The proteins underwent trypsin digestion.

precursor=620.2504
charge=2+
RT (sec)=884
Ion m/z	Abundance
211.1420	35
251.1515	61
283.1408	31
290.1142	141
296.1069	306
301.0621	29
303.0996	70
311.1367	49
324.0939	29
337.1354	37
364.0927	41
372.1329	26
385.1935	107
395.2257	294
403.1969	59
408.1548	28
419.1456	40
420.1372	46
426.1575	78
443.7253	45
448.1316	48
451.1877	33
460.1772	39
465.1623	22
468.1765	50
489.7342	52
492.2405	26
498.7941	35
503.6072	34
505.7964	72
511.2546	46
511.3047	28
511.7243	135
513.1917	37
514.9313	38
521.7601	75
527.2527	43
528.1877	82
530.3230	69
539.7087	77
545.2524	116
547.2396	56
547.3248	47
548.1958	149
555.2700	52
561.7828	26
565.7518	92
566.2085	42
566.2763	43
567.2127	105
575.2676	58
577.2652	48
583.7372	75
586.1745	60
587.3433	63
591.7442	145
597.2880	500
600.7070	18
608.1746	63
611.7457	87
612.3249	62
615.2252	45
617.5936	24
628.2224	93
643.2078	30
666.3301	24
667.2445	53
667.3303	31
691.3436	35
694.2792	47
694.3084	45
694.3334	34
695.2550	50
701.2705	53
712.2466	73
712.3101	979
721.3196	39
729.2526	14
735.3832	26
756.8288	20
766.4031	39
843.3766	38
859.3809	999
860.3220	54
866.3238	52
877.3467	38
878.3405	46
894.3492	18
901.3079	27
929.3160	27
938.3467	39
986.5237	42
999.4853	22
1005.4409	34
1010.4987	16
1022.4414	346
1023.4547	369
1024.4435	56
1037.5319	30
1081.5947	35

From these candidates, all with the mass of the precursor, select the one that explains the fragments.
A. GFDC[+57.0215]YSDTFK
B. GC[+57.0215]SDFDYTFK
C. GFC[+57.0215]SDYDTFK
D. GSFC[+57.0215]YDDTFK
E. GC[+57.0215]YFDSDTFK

GC[+57.0215]YFDSDTFK, listed as E. Matched ions (b and y): 4 for A, 4 for B, 2 for C, 3 for D and 9 for E.

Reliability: secure
Interpreted peaks: 283.1408 -> int(YF-CO), 311.1367 -> int(YF), 395.2257 -> y3+, 465.1623 -> int(FDSD), 492.2405 -> y4-H2O+, 511.7243 -> y8++, 513.1917 -> int(YFDS), 528.1877 -> b4+, 591.7442 -> y9++, 597.2880 -> y5+, 611.7457 -> precursor-NH3++, 643.2078 -> b5+, 694.3084 -> y6-H2O+, 712.2466 -> b6-H2O+, 712.3101 -> y6+, 859.3809 -> y7+, 1022.4414 -> y8+